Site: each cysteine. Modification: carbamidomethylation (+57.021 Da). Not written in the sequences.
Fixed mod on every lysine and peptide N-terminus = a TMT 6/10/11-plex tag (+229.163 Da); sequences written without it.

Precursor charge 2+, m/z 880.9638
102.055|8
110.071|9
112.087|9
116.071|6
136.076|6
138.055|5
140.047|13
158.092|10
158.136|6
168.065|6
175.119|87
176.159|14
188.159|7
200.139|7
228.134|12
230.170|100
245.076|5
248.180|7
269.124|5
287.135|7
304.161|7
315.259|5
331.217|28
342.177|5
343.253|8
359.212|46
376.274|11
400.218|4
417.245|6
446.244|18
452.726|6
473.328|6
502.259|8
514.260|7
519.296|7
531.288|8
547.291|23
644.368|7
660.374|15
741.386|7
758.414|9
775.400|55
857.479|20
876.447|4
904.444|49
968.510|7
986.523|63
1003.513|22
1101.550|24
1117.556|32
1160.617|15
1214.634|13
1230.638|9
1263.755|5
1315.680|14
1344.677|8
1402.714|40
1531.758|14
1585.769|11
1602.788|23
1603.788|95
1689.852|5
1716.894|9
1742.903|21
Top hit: ESTLDEVNLNLER (confidence 99%)
Formula: C71[13C]4H126N19[15N]O28
Theoretical neutral mass: 1759.9155 Da
Cleavages seen: 12 of 12
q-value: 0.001
Taxon: Nematostella vectensis
Observed mass: 1759.913 Da
Order not shown by the fragments: none
Assigned peaks: {"230.170": "tag ion", "175.119": "y1+", "986.523": "y8+", "775.400": "b5+", "904.444": "b6+", "359.212": "b1+", "1402.714": "y12+", "1117.556": "b8+", "331.217": "a1+", "1101.550": "y9+", "547.291": "b3+", "1003.513": "b7+", "857.479": "y7+", "446.244": "b2+", "660.374": "b4+", "1315.680": "y11+", "1214.634": "y10+", "228.134": "internal NL", "158.092": "y1-NH3+", "1230.638": "b9+", "112.087": "imm(R-NH3)", "758.414": "y6+", "102.055": "imm(E)", "1344.677": "b10+", "531.288": "y4+", "200.139": "internal NL-CO", "741.386": "y6-NH3+", "968.510": "y8-H2O+", "519.296": "a3+", "287.135": "y2-NH3+", "304.161": "y2+", "644.368": "y5+", "514.260": "y4-NH3+", "417.245": "y3+", "342.177": "internal NLN", "245.076": "internal DE", "876.447": "a6+", "400.218": "y3-NH3+"}

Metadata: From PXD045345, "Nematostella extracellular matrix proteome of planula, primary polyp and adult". Taxonomy: Nematostella vectensis. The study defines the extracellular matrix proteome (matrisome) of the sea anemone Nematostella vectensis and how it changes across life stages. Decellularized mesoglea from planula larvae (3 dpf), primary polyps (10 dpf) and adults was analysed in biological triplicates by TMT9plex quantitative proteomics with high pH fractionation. Conditions of this sample: material: decellularized mesoglea (extracellular matrix). The sample was digested using trypsin. Measurements were performed with Q Exactive as the instrument.